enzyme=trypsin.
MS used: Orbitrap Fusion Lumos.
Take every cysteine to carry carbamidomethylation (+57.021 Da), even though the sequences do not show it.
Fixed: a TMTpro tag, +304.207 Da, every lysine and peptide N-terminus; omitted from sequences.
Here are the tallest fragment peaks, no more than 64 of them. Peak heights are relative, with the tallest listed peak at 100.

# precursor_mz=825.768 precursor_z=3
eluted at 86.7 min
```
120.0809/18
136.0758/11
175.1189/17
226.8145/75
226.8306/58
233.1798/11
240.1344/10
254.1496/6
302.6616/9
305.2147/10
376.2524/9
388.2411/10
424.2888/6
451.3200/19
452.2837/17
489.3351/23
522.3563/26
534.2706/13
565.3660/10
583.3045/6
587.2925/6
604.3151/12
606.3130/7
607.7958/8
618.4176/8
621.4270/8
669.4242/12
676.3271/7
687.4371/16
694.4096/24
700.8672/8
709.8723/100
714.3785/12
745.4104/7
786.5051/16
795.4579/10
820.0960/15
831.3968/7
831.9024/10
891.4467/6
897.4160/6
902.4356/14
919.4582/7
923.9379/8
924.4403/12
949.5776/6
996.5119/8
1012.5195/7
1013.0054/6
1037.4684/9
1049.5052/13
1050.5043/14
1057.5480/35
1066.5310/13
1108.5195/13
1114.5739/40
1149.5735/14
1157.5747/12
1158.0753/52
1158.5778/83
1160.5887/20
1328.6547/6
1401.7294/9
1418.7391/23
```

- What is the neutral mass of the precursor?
  Neutral mass = 3 × (m/z − 1.00728) = 2474.282 Da.

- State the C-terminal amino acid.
  Arginine (R)

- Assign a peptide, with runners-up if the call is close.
  FLETFDGPVVFSVESEGRR
Posterior probability: 0.99
Also possible: none

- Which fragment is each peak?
  709.8723 [y13++] | 1114.5739 [b7] | 1057.5480 [b6] | 694.4096 [b3] | 1418.7391 [y13] | 120.0809 [F immonium] | 452.2837 [b1] | 175.1189 [y1] | 820.0960 [precursor-NH3+++] | 902.4356 [y8-NH3] | 1050.5043 [y9-NH3 13C] | 1049.5052 [y9-NH3] | 1066.5310 [y9] | 604.3151 [y5] | 305.2147 [intact tag] | 795.4579 [b4] | 388.2411 [y3] | 565.3660 [b2] | 302.6616 [y5++] | 700.8672 [y13-H2O++] | 919.4582 [y8] | 891.4467 [y16++] | 583.3045 [y10++] | 587.2925 [y5-NH3] | 424.2888 [a1] | 254.1496 [int. GPV]

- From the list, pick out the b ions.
  b1, b2, b3, b4, b6 and b7.

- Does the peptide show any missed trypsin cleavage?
  The count is 1, after R18.

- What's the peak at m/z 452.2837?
  You are looking at b1 at m/z 452.2837, which corresponds to the first residue (F), charge 1+.